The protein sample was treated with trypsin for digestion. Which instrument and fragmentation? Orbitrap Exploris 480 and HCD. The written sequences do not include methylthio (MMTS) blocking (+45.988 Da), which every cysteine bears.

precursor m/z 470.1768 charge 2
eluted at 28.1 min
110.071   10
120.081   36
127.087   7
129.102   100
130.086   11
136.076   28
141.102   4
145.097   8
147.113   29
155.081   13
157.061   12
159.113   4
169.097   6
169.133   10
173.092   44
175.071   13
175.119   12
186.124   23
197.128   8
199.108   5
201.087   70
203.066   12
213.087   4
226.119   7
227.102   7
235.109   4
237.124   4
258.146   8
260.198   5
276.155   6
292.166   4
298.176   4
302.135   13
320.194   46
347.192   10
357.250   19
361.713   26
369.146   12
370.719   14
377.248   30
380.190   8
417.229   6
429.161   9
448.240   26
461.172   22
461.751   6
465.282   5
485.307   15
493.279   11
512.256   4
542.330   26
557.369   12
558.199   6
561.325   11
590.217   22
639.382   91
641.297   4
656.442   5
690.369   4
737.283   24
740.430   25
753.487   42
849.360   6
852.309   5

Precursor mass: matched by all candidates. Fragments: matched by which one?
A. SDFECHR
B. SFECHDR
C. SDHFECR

SDFECHR, listed as A. Matched b and y ions per candidate: 7 for A, 3 for B and 5 for C.

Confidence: very strong, 99%
Peak assignments: 175.119 [y1 +R], 461.172 [y3 +CH], 590.217 [y4 +E], 737.283 [y5 +F], 369.146 [y5++], 852.309 [y6 +D], 203.066 [b2 +SD], 175.071 [a2], 110.071 [Imm-H], 120.081 [Imm-F]